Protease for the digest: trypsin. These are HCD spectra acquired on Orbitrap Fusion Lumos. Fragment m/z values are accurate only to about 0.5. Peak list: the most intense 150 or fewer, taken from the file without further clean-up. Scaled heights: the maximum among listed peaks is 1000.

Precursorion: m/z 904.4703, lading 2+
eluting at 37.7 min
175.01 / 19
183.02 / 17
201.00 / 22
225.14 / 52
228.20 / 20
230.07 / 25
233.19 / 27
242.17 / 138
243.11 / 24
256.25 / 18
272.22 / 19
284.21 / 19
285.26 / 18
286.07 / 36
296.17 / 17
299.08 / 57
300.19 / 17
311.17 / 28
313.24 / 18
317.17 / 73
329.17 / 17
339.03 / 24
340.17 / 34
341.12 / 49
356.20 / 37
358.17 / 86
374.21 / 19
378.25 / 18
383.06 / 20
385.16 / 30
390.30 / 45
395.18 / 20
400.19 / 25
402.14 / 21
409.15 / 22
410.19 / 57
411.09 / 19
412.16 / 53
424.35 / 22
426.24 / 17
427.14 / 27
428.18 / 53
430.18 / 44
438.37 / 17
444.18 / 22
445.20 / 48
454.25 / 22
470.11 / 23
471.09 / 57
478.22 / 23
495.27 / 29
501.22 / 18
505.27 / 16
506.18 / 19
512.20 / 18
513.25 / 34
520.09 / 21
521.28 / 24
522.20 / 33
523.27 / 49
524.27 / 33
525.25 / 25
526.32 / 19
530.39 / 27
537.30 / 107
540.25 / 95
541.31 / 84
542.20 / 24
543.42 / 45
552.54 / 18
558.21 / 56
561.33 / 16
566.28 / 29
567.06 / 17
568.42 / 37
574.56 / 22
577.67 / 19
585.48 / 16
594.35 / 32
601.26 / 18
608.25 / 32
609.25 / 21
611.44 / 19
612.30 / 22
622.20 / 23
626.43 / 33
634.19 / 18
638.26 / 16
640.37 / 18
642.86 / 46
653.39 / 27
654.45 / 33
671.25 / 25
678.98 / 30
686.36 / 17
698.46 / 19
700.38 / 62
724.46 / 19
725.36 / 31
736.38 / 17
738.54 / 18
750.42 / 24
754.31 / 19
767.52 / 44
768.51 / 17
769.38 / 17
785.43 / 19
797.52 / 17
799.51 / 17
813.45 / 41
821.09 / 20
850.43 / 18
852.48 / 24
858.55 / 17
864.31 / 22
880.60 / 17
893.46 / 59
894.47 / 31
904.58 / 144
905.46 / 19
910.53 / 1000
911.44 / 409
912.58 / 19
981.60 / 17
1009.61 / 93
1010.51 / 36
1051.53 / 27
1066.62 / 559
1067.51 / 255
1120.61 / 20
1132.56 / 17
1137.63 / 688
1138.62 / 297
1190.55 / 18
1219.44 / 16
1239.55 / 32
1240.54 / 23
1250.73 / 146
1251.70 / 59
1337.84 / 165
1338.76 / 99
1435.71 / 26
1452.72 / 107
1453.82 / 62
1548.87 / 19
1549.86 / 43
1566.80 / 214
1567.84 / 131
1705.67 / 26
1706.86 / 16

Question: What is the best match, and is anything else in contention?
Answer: IQNDSIAGVPLYFSQR
Confidence: 0.99
Runners-up: none

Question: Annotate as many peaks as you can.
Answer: 225.14: b2-NH3, 242.17: b2, 356.20: b3, 390.30: y3, 454.25: b4-NH3, 530.39: a5, 537.30: y4, 540.25: b5-H2O, 558.21: b5, 653.39: b6-H2O, 654.45: b6-NH3, 700.38: y5, 725.36: b7-NH3, 813.45: y6, 893.46: y7-NH3, 894.47: y7-NH3 M+1, 910.53: y7, 911.44: y7 M+1, 1009.61: y8, 1010.51: y8 M+1, 1066.62: y9, 1067.51: y9 M+1, 1120.61: y10-NH3, 1137.63: y10, 1138.62: y10 M+1, 1250.73: y11, 1251.70: y11 M+1, 1337.84: y12, 1338.76: y12 M+1, 1435.71: y13-NH3, 1452.72: y13, 1453.82: y13 M+1, 1549.86: y14-NH3, 1566.80: y14, 1567.84: y14 M+1

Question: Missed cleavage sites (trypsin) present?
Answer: There are none.

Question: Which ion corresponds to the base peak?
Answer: The m/z 910.53 peak is y7, meaning the last 7 residues (PLYFSQR), charge 1+.